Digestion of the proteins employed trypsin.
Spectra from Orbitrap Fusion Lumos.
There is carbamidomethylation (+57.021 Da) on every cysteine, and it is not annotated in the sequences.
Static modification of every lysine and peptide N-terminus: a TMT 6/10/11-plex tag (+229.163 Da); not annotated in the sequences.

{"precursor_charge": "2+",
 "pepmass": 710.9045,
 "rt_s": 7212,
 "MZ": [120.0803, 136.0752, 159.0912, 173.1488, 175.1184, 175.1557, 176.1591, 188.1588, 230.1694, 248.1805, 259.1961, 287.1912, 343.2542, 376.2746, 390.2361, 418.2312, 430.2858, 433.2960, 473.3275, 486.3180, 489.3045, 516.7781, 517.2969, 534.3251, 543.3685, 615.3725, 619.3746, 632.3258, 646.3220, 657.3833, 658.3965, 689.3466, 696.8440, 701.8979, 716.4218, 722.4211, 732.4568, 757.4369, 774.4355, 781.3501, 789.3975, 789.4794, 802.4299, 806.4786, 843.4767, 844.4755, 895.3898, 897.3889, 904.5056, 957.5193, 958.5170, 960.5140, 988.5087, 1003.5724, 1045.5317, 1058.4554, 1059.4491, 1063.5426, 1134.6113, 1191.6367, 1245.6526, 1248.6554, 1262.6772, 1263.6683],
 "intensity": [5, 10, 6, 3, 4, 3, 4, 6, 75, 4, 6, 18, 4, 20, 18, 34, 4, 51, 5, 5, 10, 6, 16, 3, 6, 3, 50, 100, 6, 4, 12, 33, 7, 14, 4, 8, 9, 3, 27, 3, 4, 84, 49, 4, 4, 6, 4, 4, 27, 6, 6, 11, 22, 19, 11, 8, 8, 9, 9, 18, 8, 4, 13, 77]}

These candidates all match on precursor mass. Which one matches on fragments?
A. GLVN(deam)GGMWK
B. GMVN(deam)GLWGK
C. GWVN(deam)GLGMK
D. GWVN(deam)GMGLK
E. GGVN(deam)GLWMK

GMVN(deam)GLWGK, labeled B. The counts of b and y ions that match are 4 for A, 16 for B, 4 for C, 4 for D and 5 for E.

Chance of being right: 0.99
Peak annotations: {"b4": 632.3258, "y5": 789.4794, "cleaved tag": 230.1694, "y2": 433.2960, "y3": 619.3746, "b6": 802.4299, "b2": 418.2312, "b5": 689.3466, "a6": 774.4355, "y6": 904.5056, "b7": 988.5087, "y1": 376.2746, "y7": 1003.5724, "a2": 390.2361, "b1": 287.1912, "b3": 517.2969, "precursor-18(2+)": 701.8979, "a7": 960.5140, "b8": 1045.5317, "a3": 489.3045, "y8": 1134.6113, "y4": 732.4568, "Imm-W": 159.0912, "a1": 259.1961}